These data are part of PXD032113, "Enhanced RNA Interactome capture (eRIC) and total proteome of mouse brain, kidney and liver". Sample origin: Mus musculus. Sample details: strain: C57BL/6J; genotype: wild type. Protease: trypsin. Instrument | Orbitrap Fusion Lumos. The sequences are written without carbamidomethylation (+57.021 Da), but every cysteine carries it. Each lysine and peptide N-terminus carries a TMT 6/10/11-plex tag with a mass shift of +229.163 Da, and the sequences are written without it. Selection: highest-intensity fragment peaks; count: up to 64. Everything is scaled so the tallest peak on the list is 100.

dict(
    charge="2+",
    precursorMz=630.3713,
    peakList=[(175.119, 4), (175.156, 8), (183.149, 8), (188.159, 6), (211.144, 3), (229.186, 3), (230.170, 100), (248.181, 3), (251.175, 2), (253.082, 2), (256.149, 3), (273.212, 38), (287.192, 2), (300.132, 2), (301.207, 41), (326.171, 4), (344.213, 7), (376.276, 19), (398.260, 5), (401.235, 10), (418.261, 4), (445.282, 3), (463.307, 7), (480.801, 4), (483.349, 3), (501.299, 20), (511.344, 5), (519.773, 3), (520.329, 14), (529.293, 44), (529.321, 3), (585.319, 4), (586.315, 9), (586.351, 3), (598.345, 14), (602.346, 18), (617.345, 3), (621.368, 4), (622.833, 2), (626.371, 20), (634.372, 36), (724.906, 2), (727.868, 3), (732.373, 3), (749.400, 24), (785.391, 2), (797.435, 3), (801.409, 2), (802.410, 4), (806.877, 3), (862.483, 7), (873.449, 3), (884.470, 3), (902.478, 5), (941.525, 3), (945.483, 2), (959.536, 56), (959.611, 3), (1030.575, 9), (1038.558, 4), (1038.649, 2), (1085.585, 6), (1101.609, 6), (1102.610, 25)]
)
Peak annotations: intact tag (230.170); y7 (959.536); b1 (301.207); a1 (273.212); y4 (634.372); y5 (749.400); b4 (626.371); y1 (376.276); y3 (520.329); PI-CO internal (183.149); y2 (463.307); y6 (862.483); b2 (398.260); b3 (511.344); PID internal (326.171); p-H2O 2+ (621.368); b6 (797.435); y5-NH3 (732.373); a3 (483.349); y4-NH3 (617.345); y7-H2O (941.525); PI internal (211.144); b7 (884.470)
First choice: APIDNGSK 0.99
PTMs: only the fixed ones | Monoisotopic mass: 1258.7287 Da | Mass error: -0.5 ppm | Bonds covered: 7 of 7 | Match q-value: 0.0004 | Source protein: Fibronectin type III domain-containing protein 3B (Fndc3b, Q6NWW9) | Position in protein: 404-411 | Taxon: Mus musculus | Observed mass: 1258.728 Da | Order taken from the database: none